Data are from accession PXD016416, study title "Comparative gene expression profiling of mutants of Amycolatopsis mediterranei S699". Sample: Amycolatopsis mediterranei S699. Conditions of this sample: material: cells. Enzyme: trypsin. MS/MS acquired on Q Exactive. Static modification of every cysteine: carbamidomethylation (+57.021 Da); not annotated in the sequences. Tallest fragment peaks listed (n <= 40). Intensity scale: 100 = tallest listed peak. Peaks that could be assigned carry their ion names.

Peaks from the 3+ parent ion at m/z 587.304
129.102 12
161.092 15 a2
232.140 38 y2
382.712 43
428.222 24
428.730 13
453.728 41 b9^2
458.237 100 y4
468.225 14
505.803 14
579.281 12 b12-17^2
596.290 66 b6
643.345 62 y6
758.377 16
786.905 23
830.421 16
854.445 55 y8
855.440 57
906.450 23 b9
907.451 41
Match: TSGGRHPVNPNGKPEGR
Est. probability: 90%
PTMs: none
Calculated monoisotopic mass: 1758.8874 Da
Bonds covered: 5 of 16
Organism: Amycolatopsis mediterranei
Neutral mass: 1758.890 Da
Order not fixed by the main ion series: T1-H6, P7-N9, P10-N11, G12-K13, P14-E15, G16-R17